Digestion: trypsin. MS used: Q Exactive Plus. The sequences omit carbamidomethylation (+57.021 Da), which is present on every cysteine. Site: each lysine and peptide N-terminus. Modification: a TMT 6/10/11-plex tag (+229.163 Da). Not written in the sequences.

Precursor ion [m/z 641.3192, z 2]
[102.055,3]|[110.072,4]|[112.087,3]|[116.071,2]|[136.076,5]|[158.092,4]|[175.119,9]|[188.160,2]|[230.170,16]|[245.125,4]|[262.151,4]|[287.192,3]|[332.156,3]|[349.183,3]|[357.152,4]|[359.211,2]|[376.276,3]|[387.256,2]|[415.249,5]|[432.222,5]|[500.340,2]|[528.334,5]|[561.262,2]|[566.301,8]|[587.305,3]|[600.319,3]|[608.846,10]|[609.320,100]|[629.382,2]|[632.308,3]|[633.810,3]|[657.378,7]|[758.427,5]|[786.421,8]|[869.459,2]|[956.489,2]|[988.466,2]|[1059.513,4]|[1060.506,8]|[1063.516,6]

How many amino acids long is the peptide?
Peptide length = 9 residues.

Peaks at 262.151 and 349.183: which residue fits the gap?
The two peaks differ by 87.032; this matches serine (S), residue mass 87.032.

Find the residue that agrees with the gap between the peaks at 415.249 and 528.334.
Difference 113.085, in line with leucine or isoleucine (L/I) (residue mass 113.084).

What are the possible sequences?
GQLEEM(+15.99)SSR, almost certain

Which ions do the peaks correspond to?
p-CH4SO++ at 609.320, intact tag at 230.170, y(1) at 175.119, b(5) at 786.421, b(4) at 657.378, b(2) at 415.249, a(5) at 758.427, b(3) at 528.334, y(4)-CH4SO at 432.222, y(1)-NH3 at 158.092, y(2)-NH3 at 245.125, y(2) at 262.151, b(1) at 287.192, imm R-NH3 at 112.087, p-H2O++ at 632.308, imm E at 102.055, y(3) at 349.183, y(3)-NH3 at 332.156, y(5)-CH4SO at 561.262, a(2) at 387.256, a(4) at 629.382, b(6)-CH4SO at 869.459, a(3) at 500.340, b(7)-CH4SO at 956.489